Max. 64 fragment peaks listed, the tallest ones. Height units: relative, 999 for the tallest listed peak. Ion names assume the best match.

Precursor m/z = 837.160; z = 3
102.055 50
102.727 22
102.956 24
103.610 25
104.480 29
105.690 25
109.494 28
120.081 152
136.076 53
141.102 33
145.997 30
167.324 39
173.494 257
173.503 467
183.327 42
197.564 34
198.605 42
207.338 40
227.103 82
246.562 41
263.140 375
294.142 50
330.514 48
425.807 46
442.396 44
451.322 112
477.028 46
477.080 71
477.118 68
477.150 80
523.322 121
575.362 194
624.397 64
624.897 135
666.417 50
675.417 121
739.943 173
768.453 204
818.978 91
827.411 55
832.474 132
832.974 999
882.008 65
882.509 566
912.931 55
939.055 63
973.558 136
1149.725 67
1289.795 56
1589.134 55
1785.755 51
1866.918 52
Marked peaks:
263.14 → y2
425.81 → b2++
1149.73 → b5
575.36 → b5++
624.90 → b6++
675.42 → b7++
739.94 → b8++
768.45 → b9++
832.97 → b10++
882.51 → b11++
939.06 → b12++
666.42 → b7-H2O++
973.56 → b13-H2O++
102.06 → immonium E
120.08 → immonium F
Sequence: [TMTpro]-K[TMTpro]LPSDVTEGEVISLGLPF
Confidence: probable
Other possibilities: none found
PTMs: a TMTpro tag on the N-terminus and a TMTpro tag on K1
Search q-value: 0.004
Source protein: Polypyrimidine tract-binding protein 1 (Ptbp1, P17225)
Location: 64-81
Organism: Mus musculus
Neutral mass: 2508.458 Da
Order not fixed by the main ion series: K1-L2, P3-D5, S13-L16, P17-F18

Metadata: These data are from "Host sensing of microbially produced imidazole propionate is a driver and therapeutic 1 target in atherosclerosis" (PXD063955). Sampled organism(s): Mus musculus. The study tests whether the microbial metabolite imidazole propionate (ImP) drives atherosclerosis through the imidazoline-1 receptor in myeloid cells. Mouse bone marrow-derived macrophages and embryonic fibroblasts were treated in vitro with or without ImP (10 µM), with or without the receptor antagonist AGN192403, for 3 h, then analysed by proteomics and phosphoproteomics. Enzyme used for proteolysis: trypsin. MS instrument: Orbitrap Fusion | fragmentation: HCD.